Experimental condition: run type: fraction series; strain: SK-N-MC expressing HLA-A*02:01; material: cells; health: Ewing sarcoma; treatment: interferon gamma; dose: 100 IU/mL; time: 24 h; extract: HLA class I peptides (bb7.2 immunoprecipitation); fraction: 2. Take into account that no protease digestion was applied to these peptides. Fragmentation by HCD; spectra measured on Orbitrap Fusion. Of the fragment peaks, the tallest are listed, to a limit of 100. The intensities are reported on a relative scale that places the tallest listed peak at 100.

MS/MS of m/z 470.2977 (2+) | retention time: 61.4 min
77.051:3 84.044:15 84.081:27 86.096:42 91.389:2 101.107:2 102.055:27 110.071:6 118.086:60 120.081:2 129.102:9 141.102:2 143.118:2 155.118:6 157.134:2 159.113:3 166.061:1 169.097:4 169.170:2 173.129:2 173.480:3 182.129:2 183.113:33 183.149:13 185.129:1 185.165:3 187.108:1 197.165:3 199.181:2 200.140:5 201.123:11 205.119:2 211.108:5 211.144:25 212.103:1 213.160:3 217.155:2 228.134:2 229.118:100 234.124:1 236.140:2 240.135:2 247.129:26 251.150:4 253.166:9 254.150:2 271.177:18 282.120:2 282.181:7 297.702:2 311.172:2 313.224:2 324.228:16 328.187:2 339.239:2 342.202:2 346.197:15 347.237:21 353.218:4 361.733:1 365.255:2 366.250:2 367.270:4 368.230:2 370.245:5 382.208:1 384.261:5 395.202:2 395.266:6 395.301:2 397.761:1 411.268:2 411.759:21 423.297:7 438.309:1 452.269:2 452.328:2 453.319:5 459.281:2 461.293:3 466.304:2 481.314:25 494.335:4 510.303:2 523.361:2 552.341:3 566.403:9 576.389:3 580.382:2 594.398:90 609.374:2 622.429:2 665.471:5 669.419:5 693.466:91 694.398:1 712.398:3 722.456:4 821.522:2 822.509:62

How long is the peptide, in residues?
Residues: 9.

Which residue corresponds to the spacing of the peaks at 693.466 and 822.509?
They sit 129.043 apart, and that matches glutamate (E) (residue mass 129.043).

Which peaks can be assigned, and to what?
y1 118.086, y2 247.129, y3 346.197, y4 459.281, y6 669.419, b2 200.140, b3 271.177, b4 368.230, b5 481.314, b6 594.398, b6^2 297.702, b7 693.466, b7^2 347.237, b8 822.509, b8^2 411.759, y2-H2O 229.118, y3-H2O 328.187, b2-H2O 182.129, b2-NH3 183.113, b3-H2O 253.166, b3-NH3 254.150, b6-H2O 576.389, a1 101.107, a5 453.319, a6 566.403, a7 665.471, parent-H2O^2 461.293, internal AP-CO 141.102, internal AP 169.097, internal PL-CO 183.149, internal IV-CO 185.165, internal PL 211.144, internal IV 213.160, internal AAP 240.135, internal APL 282.181, internal PLI 324.228, internal IVE 342.202, internal AAPL 353.218, internal APLI 395.266, internal PLIV 423.297, internal PLIVE 552.341, imm(E-H2O) 84.044, imm(K-NH3) 84.081, imm(L/I) 86.096, imm(E) 102.055

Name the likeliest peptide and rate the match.
KAAPLIVEV 99%